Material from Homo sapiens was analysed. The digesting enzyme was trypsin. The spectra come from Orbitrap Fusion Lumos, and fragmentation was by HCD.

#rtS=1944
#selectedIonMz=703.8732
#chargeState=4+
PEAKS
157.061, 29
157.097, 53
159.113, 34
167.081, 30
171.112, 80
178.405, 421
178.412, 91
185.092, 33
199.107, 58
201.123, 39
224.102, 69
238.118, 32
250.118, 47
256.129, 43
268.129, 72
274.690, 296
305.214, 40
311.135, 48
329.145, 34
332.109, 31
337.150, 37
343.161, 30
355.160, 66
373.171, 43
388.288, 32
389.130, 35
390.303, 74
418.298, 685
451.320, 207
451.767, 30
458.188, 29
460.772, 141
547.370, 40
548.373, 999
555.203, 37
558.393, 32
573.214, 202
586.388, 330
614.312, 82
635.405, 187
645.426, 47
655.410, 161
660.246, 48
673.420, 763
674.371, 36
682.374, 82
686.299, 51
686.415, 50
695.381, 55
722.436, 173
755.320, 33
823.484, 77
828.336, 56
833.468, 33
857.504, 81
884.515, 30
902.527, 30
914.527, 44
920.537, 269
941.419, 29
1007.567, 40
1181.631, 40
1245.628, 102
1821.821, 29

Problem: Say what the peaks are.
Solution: {"451.320": "y1", "548.373": "y2", "274.690": "y2++", "635.405": "y3", "722.436": "y4", "823.484": "y5", "920.537": "y6", "460.772": "y6++", "1007.567": "y7", "1181.631": "y9", "418.298": "b1", "586.388": "b3", "673.420": "b4", "857.504": "b6", "914.527": "b7", "1245.628": "b10", "902.527": "y6-H2O", "451.767": "y6-H2O++", "655.410": "b4-H2O", "390.303": "a1", "558.393": "a3", "645.426": "a4", "157.097": "SP-CO internal", "167.081": "SP-H2O internal", "171.112": "PT-CO internal", "185.092": "SP internal", "199.107": "PT internal", "201.123": "LS internal", "238.118": "PAS-H2O internal", "256.129": "PAS internal", "329.145": "SPSG internal", "332.109": "SED internal", "343.161": "ASPS internal", "373.171": "SSPT internal", "389.130": "GSED internal", "458.188": "PSGSE internal", "573.214": "PSGSED internal", "305.214": "whole tag"}

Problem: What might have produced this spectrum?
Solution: (+304.21)-LPASPSGSEDLSSVSSSPTSSPK(+304.21) - 99%